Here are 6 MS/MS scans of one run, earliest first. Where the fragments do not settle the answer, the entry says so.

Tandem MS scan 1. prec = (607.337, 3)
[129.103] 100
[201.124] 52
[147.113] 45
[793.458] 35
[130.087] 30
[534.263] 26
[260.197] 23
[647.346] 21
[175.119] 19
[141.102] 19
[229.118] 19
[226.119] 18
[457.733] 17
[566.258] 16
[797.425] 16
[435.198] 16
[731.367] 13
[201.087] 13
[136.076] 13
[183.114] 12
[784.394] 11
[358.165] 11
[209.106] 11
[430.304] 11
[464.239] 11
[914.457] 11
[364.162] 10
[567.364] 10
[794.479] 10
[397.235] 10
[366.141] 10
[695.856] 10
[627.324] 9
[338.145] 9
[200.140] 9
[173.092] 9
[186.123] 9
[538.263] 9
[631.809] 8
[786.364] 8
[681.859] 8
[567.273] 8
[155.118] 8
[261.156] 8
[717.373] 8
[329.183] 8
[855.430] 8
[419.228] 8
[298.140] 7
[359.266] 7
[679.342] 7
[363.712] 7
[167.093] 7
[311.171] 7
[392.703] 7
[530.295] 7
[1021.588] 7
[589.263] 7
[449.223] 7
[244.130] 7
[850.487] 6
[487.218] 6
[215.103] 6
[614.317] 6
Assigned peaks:
y1 +K	147.113
y2 +L	260.197
y3 +V	359.266
y4 +A	430.304
y5 +H	567.364
y7 +PE	793.458
y7 2+	397.235
b2 +KA	200.140
b3 +E	329.183
b5 +VE[Carbamidomethyl]	614.317
b8 +GKD	914.457
b8 2+	457.733
b11 2+ +LPE	627.324
b12 2+ +H	695.856
b13 2+ +A	731.367
y1-H2O	129.103
y1-NH3	130.087
b2-NH3	183.114
b3-H2O	311.171
b8-NH3 2+	449.223
EHA internal	338.145
PEH internal	364.162
PEHA internal	435.198
E[Carbamidomethyl]GKD internal	487.218
Top candidate: KAEVE[Carbamidomethyl]GKDLPEHAVLK
Certainty: 0.35
Competing matches: KAEVEGK[Carbamidomethyl]DLPEHAVLK 0.30; KAEVEGKD[Carbamidomethyl]LPEHAVLK 0.10
The site of the modification is ambiguous.

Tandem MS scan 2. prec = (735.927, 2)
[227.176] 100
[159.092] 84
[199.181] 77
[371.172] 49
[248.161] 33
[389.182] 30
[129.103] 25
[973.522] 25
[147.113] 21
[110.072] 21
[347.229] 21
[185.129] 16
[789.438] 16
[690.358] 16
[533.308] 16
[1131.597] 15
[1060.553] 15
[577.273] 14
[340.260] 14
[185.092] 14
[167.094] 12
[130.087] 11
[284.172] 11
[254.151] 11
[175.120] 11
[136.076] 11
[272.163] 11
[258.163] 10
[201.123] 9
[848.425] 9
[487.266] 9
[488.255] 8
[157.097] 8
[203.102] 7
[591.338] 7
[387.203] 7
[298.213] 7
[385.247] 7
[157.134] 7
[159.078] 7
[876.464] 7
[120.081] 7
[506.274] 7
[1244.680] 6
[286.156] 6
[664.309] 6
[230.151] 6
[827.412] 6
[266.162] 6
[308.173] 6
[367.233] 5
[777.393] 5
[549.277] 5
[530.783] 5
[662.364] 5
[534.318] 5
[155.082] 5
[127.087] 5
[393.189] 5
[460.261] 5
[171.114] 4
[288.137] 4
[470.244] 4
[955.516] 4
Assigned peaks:
y1 +K	147.113
y2 +H	284.172
y4 +H[Carbamidomethyl]I	591.338
y6 +PT	789.438
y7 +S	876.464
y8 +P	973.522
y8 2+	487.266
y9 +S	1060.553
y9 2+	530.783
y10 +A	1131.597
y11 +I	1244.680
b2 +IL	227.176
b3 +I	340.260
y1-H2O	129.103
y1-NH3	130.087
y2-H2O	266.162
y8-H2O	955.516
a2	199.181
IAS-H2O internal	254.151
IAS internal	272.163
LIA internal	298.213
LIAS internal	385.247
PTH[Carbamidomethyl] internal	393.189
PTH[Carbamidomethyl]I internal	506.274
PSPTH[Carbamidomethyl] internal	577.273
PSPTH[Carbamidomethyl]I internal	690.358
imm H	110.072
Top candidate: ILIASPSPTH[Carbamidomethyl]IHK
Certainty: 0.70
Competing matches: none in contention

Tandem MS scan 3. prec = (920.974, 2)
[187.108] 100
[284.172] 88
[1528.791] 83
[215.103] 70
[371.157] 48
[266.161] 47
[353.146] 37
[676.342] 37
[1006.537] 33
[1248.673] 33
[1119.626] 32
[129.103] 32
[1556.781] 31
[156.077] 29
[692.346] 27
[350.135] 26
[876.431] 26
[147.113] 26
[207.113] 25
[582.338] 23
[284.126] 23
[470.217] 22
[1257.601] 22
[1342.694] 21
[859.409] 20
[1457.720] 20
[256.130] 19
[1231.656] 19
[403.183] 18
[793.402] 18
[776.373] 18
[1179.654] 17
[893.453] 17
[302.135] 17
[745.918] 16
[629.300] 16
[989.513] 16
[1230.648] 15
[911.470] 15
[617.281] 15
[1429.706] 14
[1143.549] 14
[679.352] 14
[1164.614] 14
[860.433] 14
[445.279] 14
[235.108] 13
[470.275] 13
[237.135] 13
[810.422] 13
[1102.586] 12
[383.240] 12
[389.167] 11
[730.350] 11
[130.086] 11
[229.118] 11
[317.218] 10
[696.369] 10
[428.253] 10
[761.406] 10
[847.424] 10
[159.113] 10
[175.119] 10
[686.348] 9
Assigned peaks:
y1 +K	147.113
y2 +H	284.172
y3 +V	383.240
y4 +S	470.275
y12	1164.614
y15 2+ +LGR	745.918
b2 +SF	235.108
b3 +D	350.135
b6 +LGR	676.342
b12	1143.549
b13 +N	1257.601
b13 2+	629.300
b15 +IS	1457.720
b16 +V	1556.781
b17 2+ +H	847.424
y1-H2O	129.103
y1-NH3	130.086
y2-H2O	266.161
a2	207.113
a16	1528.791
precursor-H2O 2+	911.470
Top candidate: SFDLGRPGGAGQNISVHK selected as M+1
Certainty: 0.90
Competing matches: none in contention

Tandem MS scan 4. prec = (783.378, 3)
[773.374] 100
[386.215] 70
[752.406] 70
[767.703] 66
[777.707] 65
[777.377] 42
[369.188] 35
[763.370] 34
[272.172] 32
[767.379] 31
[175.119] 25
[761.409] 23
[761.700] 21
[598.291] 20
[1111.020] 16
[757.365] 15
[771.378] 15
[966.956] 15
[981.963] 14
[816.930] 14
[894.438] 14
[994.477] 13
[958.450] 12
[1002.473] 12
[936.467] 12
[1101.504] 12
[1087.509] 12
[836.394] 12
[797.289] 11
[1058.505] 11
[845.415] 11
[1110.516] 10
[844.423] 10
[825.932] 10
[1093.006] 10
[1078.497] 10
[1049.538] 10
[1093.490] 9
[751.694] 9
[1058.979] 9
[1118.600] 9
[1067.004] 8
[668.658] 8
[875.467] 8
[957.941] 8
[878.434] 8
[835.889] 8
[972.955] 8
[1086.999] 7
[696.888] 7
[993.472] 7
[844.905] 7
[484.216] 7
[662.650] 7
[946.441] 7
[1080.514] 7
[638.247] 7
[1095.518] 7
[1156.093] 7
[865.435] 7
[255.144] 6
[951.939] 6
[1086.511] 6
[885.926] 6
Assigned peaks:
y1 +R	175.119
y2 +P	272.172
y3 +N	386.215
y5 +PD	598.291
y13 2+	696.888
y14 2+ +E	761.409
y15 2+ +E[Cation:Ca]	844.905
y16 2+ +V	894.438
y18 2+ +SE	1002.473
y18 3+	668.658
y19 2+ +E	1067.004
y20 2+ +S	1110.516
b18 2+	981.963
b20 2+ +NP	1087.509
y2-NH3	255.144
y3-NH3	369.188
y4-NH3	484.216
y7-NH3	865.435
y8-NH3	936.467
y9-NH3	1049.538
y14-H2O 2+	752.406
y15-H2O 2+	835.889
y15-NH3 2+	836.394
y16-NH3 2+	885.926
y18-H2O 2+	993.472
y20-H2O 2+	1101.504
b18-H2O 2+	972.955
b20-H2O 2+	1078.497
precursor-H2O 3+	777.377
precursor-NH3 3+	777.707
y20 2+ isotope	1111.020
Top candidate: KSESEVEEAAAIIAQRPDNPR and a calcium ion in place of two protons (+37.947 Da), position not fixed by the fragments
Certainty: 0.90
Competing matches: none in contention

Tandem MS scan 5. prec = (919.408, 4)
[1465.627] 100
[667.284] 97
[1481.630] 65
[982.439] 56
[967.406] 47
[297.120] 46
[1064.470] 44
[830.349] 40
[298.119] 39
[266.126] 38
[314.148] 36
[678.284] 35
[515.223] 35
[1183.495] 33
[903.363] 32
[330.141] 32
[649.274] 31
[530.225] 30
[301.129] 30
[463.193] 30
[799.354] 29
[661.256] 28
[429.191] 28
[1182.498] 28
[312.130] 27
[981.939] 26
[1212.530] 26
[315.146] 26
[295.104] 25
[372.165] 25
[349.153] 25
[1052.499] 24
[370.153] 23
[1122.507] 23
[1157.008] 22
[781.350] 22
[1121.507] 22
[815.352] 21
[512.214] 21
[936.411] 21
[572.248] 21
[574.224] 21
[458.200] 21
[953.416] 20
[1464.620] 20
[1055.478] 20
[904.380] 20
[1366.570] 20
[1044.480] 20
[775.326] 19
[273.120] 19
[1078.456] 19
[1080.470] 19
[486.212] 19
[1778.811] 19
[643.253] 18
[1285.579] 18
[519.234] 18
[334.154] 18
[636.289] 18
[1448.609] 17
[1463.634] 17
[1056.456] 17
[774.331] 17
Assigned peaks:
y4	530.225
y5 +H	667.284
y6 +Y	830.349
y7 +H	967.406
y9 +SQ	1182.498
y11 +PW	1465.627
y14 +GQK	1778.811
y16 2+ +FW[Oxidation]	1064.470
y18 2+ +GQ	1157.008
b3 +NQS	330.141
b4 +Q	458.200
b5 +G	515.223
b6 +Y	678.284
y4-H2O	512.214
y11-NH3	1448.609
y15-H2O 2+	981.939
y16-H2O 2+	1055.478
y19-NH3 2+	1212.530
b3-H2O	312.130
b6-NH3	661.256
b8-NH3	903.363
QH internal	266.126
SQG internal	273.120
HY internal	301.129
QQG internal	314.148
QW internal	315.146
QGY internal	349.153
NQW internal	429.191
QGYN internal	463.193
YHQG internal	486.212
PWSQH internal	636.289
PWSQHY internal	799.354
y15-H2O 2+ isotope	982.439
y9 isotope	1183.495
Top candidate: NQSQGYNQWQQGQFW[Oxidation]GQKPWSQHYHQGYY
Certainty: 0.35
Competing matches: none in contention

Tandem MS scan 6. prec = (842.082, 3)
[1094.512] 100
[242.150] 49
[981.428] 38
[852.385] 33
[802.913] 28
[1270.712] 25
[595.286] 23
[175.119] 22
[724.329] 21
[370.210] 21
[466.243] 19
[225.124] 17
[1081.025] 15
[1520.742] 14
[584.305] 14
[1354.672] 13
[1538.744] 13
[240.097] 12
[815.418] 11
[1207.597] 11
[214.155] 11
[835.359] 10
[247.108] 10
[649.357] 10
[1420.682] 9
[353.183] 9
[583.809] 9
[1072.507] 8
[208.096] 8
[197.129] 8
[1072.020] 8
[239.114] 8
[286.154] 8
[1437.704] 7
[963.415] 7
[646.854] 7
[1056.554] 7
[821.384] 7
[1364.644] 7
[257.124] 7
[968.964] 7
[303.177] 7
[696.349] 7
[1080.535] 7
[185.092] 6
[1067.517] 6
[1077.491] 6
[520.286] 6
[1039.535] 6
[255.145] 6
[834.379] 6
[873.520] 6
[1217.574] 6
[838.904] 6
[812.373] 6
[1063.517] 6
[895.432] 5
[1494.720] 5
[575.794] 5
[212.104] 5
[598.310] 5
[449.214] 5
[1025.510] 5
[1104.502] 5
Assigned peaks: none
Top candidate: unknown

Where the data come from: Organism: Homo sapiens. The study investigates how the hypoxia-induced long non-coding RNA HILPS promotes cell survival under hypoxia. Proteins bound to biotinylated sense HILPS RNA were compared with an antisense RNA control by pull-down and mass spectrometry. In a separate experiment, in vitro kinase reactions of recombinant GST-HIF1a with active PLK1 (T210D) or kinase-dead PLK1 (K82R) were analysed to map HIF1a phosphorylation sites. The sample: material: in vitro kinase reaction (recombinant GST-HIF1a); treatment: kinase: PLK1 T210D (active). The proteins had been digested by trypsin. How were the spectra acquired? On Q Exactive, using HCD.